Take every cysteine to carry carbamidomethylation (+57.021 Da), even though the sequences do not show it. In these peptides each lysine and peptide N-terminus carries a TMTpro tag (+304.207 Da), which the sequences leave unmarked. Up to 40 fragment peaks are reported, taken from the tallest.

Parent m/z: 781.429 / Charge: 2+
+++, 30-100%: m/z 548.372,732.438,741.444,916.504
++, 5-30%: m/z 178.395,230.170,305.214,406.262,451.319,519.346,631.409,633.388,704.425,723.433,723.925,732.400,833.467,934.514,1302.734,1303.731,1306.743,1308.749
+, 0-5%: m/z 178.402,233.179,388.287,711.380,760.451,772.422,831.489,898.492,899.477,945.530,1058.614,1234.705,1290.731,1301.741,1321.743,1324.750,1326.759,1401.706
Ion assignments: 451.319 [y(1)], 548.372 [y(2)], 406.262 [b(1)], 519.346 [b(2)], 633.388 [b(3)], 704.425 [b(4)], 833.467 [b(5)], 631.409 [y(3)-H3PO4], 711.380 [y(3)-H2O], 760.451 [y(4)-H3PO4], 831.489 [y(5)-H3PO4], 945.530 [y(6)-H3PO4], 1058.614 [y(7)-H3PO4], 916.504 [b(6)-H3PO4], 732.438 [precursor-H3PO4++], 772.422 [precursor-H2O++], 305.214 [cleaved tag]
Match: TLNAET[Phospho]PK
How sure: very high, 99%
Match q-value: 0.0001 | Protein match: 7SK snRNA methylphosphate capping enzyme (MEPCE, Q7L2J0) | Organism: Homo sapiens | Measured neutral mass: 1560.843 Da

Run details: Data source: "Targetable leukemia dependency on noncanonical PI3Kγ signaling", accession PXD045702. In terms of species, the sample is from Homo sapiens. Proteolytic enzyme: trypsin. Precursors were fragmented using HCD; instrument: Orbitrap Fusion Lumos.